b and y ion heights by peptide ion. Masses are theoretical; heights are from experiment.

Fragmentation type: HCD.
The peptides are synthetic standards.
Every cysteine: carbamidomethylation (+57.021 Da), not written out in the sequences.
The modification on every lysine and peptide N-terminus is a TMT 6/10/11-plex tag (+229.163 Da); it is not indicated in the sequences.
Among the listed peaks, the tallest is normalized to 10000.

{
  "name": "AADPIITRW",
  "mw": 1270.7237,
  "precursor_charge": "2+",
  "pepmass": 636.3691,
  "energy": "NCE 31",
  "x": [487.271, 785.467, 697.408, 534.324, 301.207, 584.324, 810.492, 372.244, 971.531],
  "int": [10000, 8687, 1316, 789, 526, 526, 526, 263, 263],
  "annotation": ["b3", "y6", "b5", "b8++", "b1", "b4", "b6", "b2", "y8"]
}

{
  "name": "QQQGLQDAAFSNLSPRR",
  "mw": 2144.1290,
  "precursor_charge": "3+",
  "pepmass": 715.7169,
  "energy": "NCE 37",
  "x": [671.367, 175.119, 486.287, 358.229, 120.081, 614.346, 784.451, 1027.537, 559.807, 829.464, 1098.574, 428.273, 515.305, 912.510, 976.532, 214.640, 415.236, 488.770, 628.389, 1118.607, 1169.611, 742.432, 258.156, 314.698, 371.720, 524.288, 1047.569, 1233.633],
  "int": [10000, 5400, 5298, 5098, 4900, 4299, 3999, 2200, 1100, 700, 700, 600, 600, 600, 500, 400, 400, 400, 400, 400, 400, 300, 200, 200, 200, 200, 200, 100],
  "annotation": ["b4", "y1", "b2", "b1", "F immonium", "b3", "b5", "b7", "y10++", "y7", "b8", "y3", "y4", "b6", "y8", "y3++", "y7++", "y8++", "y5", "y10", "b9", "y6", "y4++", "y5++", "y6++", "y9++", "y9", "y11"]
}

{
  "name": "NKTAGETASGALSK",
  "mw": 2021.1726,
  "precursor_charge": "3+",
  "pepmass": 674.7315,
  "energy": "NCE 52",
  "x": [463.308, 530.314, 376.276, 344.213, 580.837, 465.792, 401.763, 576.392, 437.282, 351.239, 616.356, 701.471, 704.450, 647.429, 659.872, 791.482, 1059.620, 802.519],
  "int": [10000, 7402, 7202, 6602, 3501, 3401, 3301, 2700, 2500, 2300, 1700, 1600, 1300, 1000, 1000, 1000, 1000, 600],
  "annotation": ["y2", "b6++", "y1", "b1", "b7++", "b5++", "b3++", "y3", "b4++", "b2++", "b8++", "b2", "y5", "y4", "b9++", "y6", "b6", "b3"]
}

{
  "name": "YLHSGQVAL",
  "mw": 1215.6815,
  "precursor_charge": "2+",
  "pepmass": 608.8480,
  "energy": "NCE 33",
  "x": [458.248, 507.782, 543.301, 394.219, 643.377, 506.318, 365.708, 787.430, 915.489, 203.139, 393.234, 730.409, 132.102],
  "int": [10000, 3899, 1600, 1000, 900, 700, 500, 500, 400, 300, 300, 300, 100],
  "annotation": ["b6++", "b7++", "b8++", "b5++", "b3", "b2", "b4++", "b5", "b6", "y2", "b1", "b4", "y1"]
}

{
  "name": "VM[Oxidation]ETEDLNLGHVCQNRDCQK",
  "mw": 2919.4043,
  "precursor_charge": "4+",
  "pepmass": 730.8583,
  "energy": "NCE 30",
  "x": [815.891, 718.850, 669.316, 950.434, 787.380, 525.256, 657.667, 929.454, 544.263, 872.433, 1177.561, 742.866, 619.972, 835.407, 1063.518, 1347.666, 589.301, 605.317, 696.009, 706.364, 1290.645],
  "int": [10000, 6250, 5000, 5000, 4375, 3125, 3125, 3125, 2500, 2500, 2500, 1875, 1250, 1250, 1250, 1250, 625, 625, 625, 625, 625],
  "annotation": ["y11++", "y9++", "y8++", "b6", "y10++", "y10+++", "y14+++", "y13++", "y11+++", "y12++", "b8", "b11++", "y13+++", "b5", "b7", "b10", "y7++", "b3", "y15+++", "b4", "b9"]
}

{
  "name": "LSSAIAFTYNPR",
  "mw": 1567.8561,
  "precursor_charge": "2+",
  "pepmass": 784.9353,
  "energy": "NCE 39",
  "x": [343.254, 772.477, 588.355, 1226.616, 701.440, 272.172, 175.119, 919.545, 868.431, 517.318, 430.286, 1139.584, 981.515, 1052.552, 1020.593, 1297.699, 797.394, 386.215, 650.326],
  "int": [10000, 9302, 9199, 9199, 8501, 7900, 7202, 4600, 3999, 3899, 3799, 3000, 2800, 2800, 1899, 1700, 1500, 1200, 1200],
  "annotation": ["b1", "b6", "b4", "y11", "b5", "y2", "y1", "b7", "y7", "b3", "b2", "y10", "y8", "y9", "b8", "b10", "y6", "y3", "y5"]
}

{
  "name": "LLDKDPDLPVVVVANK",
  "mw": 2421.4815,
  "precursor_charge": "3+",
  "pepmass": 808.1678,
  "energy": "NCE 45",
  "x": [628.369, 522.329, 561.356, 571.365, 343.254, 490.319, 376.276, 660.424, 684.911, 733.437, 759.493, 1043.650, 456.338, 1255.730, 858.561, 782.971, 464.815, 570.855, 1054.682, 928.623, 957.629, 1368.814],
  "int": [10000, 8501, 3899, 3799, 2700, 2500, 2400, 2400, 1700, 1400, 1400, 1300, 1200, 800, 700, 600, 400, 300, 300, 200, 200, 100],
  "annotation": ["b7++", "b5++", "y3", "b3", "b1", "y2", "y1", "y4", "b8++", "b9++", "y5", "b5", "b2", "b7", "y6", "b10++", "b4++", "b6++", "y8", "b4", "y7", "b8"]
}

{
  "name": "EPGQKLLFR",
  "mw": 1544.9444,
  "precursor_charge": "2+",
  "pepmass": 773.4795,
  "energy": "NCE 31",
  "x": [594.377, 1187.746, 359.213, 175.119, 1371.840, 686.424, 612.889, 1224.772, 556.347, 548.355, 322.187, 435.271, 641.346, 998.604, 1090.693, 905.613, 1111.688, 456.266, 499.805, 513.287],
  "int": [10000, 9102, 7300, 1899, 1500, 900, 700, 600, 500, 400, 300, 300, 300, 300, 300, 200, 200, 100, 100, 100],
  "annotation": ["y8++", "y8", "b1", "y1", "b8", "b8++", "b7++", "b7", "b6++", "y4", "y2", "y3", "b4", "b5", "y7", "y5", "b6", "b2", "b5++", "b3"]
}

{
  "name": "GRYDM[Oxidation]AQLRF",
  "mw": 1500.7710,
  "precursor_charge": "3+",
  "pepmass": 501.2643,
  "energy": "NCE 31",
  "x": [361.195, 634.367, 563.330, 534.261, 435.271, 781.403, 222.150, 590.803, 166.086, 470.231, 322.187, 434.713],
  "int": [10000, 2439, 1708, 1464, 975, 975, 732, 732, 488, 488, 244, 244],
  "annotation": ["b4++", "y5", "y4", "b7++", "y3", "y6", "b2++", "b8++", "y1", "b6++", "y2", "b5++"]
}